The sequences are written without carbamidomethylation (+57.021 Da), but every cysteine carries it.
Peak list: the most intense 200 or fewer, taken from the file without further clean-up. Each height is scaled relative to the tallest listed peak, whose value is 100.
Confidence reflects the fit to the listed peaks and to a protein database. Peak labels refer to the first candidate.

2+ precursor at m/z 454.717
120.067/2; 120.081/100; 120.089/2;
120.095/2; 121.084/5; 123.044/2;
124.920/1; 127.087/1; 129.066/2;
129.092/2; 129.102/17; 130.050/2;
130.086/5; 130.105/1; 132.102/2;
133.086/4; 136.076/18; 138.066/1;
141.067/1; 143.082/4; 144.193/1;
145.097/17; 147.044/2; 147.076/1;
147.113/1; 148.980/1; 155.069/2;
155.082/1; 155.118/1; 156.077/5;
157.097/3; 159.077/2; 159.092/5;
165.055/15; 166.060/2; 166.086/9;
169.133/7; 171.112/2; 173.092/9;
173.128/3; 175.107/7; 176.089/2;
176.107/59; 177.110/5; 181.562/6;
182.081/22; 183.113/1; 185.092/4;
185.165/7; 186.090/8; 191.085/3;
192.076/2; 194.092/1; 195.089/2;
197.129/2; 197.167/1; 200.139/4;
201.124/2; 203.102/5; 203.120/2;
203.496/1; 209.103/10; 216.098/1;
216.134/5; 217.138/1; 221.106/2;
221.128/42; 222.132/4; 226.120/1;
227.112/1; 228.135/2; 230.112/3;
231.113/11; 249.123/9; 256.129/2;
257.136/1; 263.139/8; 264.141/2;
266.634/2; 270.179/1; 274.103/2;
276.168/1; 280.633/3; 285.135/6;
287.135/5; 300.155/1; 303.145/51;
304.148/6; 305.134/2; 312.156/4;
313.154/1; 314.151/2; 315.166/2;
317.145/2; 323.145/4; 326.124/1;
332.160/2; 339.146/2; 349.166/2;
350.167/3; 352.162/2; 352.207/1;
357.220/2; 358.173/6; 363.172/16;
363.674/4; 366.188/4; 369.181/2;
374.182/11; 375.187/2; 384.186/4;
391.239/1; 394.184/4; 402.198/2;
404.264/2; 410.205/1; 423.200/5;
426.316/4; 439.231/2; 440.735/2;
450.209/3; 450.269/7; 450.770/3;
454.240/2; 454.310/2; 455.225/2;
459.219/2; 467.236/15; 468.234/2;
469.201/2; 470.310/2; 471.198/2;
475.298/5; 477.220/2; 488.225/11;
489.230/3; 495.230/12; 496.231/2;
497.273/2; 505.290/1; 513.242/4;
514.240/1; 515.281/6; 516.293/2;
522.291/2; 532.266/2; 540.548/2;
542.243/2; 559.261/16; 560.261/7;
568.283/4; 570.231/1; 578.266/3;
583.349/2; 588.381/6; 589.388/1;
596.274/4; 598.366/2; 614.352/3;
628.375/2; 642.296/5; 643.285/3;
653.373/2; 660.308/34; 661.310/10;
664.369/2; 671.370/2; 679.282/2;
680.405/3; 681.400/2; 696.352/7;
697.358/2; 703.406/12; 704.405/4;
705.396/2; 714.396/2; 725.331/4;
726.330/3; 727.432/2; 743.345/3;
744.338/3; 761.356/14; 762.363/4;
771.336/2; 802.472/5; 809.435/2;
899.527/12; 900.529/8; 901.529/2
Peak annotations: 120.081: immonium F, 303.145: y2, 221.128: a2, 660.308: y6, 145.097: internal TA-CO, 363.172: b7-H2O++, 559.261: y5, 761.356: y7, 488.225: y4, 231.113: b2-H2O, 374.182: y3, 661.310: y6 iso1, 209.103: internal AH, 249.123: b2, 166.086: y1, 173.092: internal TA, 560.261: y5 iso1, 175.107: internal TT-CO, 358.173: internal TANA, 285.135: y2-H2O, 304.148: y2 iso1, 287.135: internal TAN, 121.084: immonium F iso1, 203.102: internal TT, 642.296: y6-H2O, 323.145: internal NAH, 762.363: y7 iso1, 185.092: internal TT-H2O, 394.184: internal ANAH, 363.674: b7-H2O++ iso1, 725.331: b7-H2O, 222.132: a2 iso1, 726.330: b7-H2O iso1, 350.167: b3, 489.230: y4 iso1, 643.285: y6-NH3, 743.345: b7, 332.160: b3-H2O, 471.198: y4-NH3, 375.187: y3 iso1, 155.082: internal TA-H2O
Peptide call: FTTANAHF
Confidence: secure, 99%
Could also be: none found
Modified residues: none; Calculated mass: 907.4188 Da; Intensity explained: 47%; Bonds covered: 7 of 7; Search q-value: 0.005; Protein: DmX-like protein 2 (DMXL2, Q8TDJ6); Residues: 1886-1893

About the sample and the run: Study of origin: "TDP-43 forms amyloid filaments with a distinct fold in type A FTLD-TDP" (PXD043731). Biological source: Homo sapiens. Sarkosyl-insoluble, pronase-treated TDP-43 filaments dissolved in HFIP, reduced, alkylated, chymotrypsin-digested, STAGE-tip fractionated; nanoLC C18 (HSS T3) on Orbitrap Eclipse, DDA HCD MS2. The peptides come from proteins digested with chymotrypsin. Recorded with HCD fragmentation (instrument: Orbitrap Eclipse).